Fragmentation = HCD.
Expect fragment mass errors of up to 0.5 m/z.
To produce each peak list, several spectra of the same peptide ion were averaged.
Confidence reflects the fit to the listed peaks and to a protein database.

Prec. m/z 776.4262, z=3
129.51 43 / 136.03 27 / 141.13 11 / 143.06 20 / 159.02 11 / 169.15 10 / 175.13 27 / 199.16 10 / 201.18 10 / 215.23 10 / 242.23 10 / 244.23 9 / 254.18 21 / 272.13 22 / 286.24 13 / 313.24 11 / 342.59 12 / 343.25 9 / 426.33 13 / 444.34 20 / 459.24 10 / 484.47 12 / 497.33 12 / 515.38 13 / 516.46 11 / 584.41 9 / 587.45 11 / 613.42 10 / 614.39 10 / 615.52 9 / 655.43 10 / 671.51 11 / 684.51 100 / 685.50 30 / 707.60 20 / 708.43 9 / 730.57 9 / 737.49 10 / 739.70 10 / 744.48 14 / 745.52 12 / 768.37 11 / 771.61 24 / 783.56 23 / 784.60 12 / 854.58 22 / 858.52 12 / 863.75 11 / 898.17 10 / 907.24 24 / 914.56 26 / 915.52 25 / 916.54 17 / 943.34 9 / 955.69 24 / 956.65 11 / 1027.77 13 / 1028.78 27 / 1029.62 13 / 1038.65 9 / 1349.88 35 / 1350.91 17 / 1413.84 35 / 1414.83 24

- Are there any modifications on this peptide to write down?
  Yes, modified as follows: oxidation on M14.

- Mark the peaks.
  175.13	y1 +R
587.45	y5
684.51	y6 +P
783.56	y7 +V
854.58	y8 +A
955.69	y9 +T
1413.84	y13
707.60	y13^2+
771.61	y14^2+ +K
863.75	y16^2+ +AL
907.24	y17^2+ +S
1028.78	y20^2+ +GDA
159.02	b2 +GT
444.34	b5 +LGD
515.38	b6 +A
914.56	b10
613.42	b13^2+ +PTL
737.49	b15^2+ +M[Oxidation]T
141.13	b2-H2O
254.18	b3-H2O
426.33	b5-H2O
584.41	b7-H2O
655.43	b8-H2O
768.37	b9-H2O
244.23	a3
272.13	b3 or y2-H2O
497.33	b6-H2O or b11-H2O^2+
685.50	y6 isotope
784.60	y7 isotope
956.65	y9 isotope
1414.83	y13 isotope

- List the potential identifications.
  1. GTLGDASALKPTLM[Oxidation]TAVPAILDR (prob. 99%)

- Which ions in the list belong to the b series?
  b2, b5, b6, b10, b13 and b15.

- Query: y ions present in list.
  y1, y5, y6, y7, y8, y9, y13, y14, y16, y17 and y20.

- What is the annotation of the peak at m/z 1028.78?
  At m/z 1028.78: y20^2+, corresponding to the last 20 residues (GDASALKPTLMTAVPAILDR), charge 2+.

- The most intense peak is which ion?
  Ion: y6. m/z: 684.51. Corresponds to the last 6 residues (PAILDR), charge 1+.